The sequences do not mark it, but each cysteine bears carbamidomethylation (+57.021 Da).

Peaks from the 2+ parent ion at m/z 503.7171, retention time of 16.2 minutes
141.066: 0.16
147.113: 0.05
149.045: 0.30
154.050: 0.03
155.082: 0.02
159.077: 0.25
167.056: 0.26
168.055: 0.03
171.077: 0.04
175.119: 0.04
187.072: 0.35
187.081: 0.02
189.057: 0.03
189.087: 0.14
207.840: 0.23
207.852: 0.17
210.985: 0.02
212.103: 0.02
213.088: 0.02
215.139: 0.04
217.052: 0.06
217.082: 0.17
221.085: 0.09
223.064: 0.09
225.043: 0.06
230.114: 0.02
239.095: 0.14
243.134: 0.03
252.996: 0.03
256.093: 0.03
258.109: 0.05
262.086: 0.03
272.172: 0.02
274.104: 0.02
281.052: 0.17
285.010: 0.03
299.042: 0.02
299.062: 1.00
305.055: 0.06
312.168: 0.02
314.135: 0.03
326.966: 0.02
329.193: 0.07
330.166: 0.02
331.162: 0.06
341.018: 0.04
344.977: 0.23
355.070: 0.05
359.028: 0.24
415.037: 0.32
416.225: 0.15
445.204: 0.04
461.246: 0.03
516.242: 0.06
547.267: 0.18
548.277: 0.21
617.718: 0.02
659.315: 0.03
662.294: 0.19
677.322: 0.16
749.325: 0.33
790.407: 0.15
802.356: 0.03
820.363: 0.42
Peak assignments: a2 = 159.077; y1 = 175.119; b2 = 187.072; a3 = 230.114; int. ASD-H2O = 256.093; b3 = 258.109; y2 = 272.172; int. ASD = 274.104; y3-NH3 = 312.168; y3 = 329.193; y4 = 416.225; y5 = 547.267; y6 = 662.294; y7 = 749.325; y8-H2O = 802.356; y8 = 820.363
Match: GEASDMSGPR
Estimated probability: 99%
Mods: none
Elemental formula: C38H63N13O17S
Explained intensity: 29%
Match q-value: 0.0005
From protein: Sodium/potassium/calcium exchanger 2 (Slc24a2, Q8BUN9)
Position in protein: 69-78
Organism: Mus musculus
Order not fixed by the main ion series: G1-E2

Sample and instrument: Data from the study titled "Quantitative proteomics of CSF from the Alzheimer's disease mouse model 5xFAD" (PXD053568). Sample from Mus musculus. Experimental condition: material: cerebrospinal fluid. The proteins underwent trypsin digestion. How were the spectra acquired? On Q Exactive HF, using HCD.